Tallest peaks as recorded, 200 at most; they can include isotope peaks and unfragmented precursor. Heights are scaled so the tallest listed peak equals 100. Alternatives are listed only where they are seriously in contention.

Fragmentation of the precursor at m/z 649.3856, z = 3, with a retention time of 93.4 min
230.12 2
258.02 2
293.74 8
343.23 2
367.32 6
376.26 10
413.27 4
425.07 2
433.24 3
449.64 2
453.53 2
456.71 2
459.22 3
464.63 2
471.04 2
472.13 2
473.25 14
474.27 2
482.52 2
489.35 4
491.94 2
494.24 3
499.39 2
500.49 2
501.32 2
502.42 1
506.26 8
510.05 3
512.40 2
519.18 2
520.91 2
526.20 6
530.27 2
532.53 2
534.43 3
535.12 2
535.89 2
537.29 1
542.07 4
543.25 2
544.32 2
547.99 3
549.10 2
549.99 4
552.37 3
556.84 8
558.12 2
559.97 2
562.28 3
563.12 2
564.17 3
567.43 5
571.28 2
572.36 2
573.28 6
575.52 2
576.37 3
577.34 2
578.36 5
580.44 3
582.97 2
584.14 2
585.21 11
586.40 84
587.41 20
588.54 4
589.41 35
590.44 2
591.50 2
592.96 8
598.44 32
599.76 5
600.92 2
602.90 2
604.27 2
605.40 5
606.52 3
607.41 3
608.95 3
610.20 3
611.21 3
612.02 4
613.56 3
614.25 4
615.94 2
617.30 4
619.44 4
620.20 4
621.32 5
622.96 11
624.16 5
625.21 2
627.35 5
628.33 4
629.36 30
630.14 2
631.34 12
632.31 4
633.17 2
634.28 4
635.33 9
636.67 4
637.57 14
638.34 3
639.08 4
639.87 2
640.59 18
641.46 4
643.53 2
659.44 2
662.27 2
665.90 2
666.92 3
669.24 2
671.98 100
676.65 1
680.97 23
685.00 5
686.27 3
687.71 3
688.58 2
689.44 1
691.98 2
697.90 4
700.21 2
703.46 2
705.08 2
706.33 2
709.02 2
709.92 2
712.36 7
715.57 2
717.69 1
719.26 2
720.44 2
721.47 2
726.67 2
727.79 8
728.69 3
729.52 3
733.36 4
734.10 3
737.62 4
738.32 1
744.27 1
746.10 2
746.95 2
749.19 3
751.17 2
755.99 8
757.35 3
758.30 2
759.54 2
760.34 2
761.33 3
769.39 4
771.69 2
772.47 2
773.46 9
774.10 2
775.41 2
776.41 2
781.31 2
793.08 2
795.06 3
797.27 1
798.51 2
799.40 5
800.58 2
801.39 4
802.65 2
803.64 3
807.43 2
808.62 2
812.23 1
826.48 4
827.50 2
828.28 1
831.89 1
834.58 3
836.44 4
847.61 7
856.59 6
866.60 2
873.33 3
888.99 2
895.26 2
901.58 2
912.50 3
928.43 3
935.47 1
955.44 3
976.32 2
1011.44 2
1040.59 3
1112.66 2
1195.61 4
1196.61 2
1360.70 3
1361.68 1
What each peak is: 376.26 = y1 +K[TMT6plex]; 489.35 = y2 +L; 586.40 = y3 +P; 293.74 = y3^2; 834.58 = y5 +TF; 631.34 = y9^2; 801.39 = b5; 506.26 = b7^2 +PI; 556.84 = b8^2 +T; 1360.70 = b10 +TF; 598.44 = b9-H2O^2; 671.98 = b10-H2O^2; 773.46 = a5; 1361.68 = b10 isotope
Rank 1: [TMT6plex]-EVEVDPITTFPLK[TMT6plex], probability 99%
Modified residues: a TMT 6/10/11-plex tag on the N-terminus and a TMT 6/10/11-plex tag on K13
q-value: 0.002
Peptide ends: one end was not made by the enzyme
Order not shown by the fragments: E1-V4, P6-I7, T9-F10

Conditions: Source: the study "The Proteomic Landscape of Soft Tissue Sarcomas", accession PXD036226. The sample comes from Homo sapiens. Experimental condition: material: formalin-fixed paraffin-embedded tumour tissue; clinical group: soft tissue sarcoma; mixed: 10 sarcoma patient samples plus pooled reference; fraction: high-pH fraction 04. Peptides were generated by digestion with trypsin. Peptides were fragmented with CID and the spectra were recorded on Orbitrap Fusion Lumos. Fragment masses are of low resolution, good to about 0.5 m/z.